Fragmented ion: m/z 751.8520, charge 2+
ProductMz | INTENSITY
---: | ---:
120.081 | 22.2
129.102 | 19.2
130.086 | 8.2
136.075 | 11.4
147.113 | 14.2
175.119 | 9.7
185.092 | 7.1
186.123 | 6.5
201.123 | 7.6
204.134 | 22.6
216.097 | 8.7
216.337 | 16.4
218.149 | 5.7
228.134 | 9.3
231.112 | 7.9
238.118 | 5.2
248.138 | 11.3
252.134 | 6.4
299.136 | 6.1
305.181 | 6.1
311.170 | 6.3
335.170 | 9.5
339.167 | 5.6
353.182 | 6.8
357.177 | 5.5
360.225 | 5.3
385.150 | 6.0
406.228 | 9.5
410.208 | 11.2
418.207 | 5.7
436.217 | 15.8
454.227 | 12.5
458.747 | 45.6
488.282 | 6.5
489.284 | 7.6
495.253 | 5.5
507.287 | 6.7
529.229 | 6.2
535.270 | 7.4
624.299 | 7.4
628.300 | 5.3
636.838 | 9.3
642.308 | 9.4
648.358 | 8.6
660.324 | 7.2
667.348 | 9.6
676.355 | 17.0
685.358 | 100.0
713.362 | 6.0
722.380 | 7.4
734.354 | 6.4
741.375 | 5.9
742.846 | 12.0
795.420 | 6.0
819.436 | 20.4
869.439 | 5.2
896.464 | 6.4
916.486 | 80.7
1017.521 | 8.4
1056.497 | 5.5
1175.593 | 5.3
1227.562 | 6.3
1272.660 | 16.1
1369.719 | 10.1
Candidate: QFGNC(+57.02)TFLETSAK
Assignment confidence: almost certain
Mods: carbamidomethylation on C5 | Calculated monoisotopic mass: 1501.6871 Da | Measured neutral mass: 1501.689 Da | Residues the ladder does not order: Q1-F2, G3-N4
Annotated peaks:
* 120.081 = imm. F
* 129.102 = y1-H2O
* 130.086 = y1-NH3
* 147.113 = y1
* 201.123 = y2-NH3
* 218.149 = y2
* 248.138 = a2
* 305.181 = y3
* 406.228 = y4
* 535.270 = y5
* 648.358 = y6
* 742.846 = precursor-H2O^2+
* 795.420 = y7
* 896.464 = y8
* 1056.497 = y9
* 1227.562 = y11

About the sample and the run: The digest was prepared with trypsin. The instrument was Q Exactive HF-X, and the fragmentation method was HCD.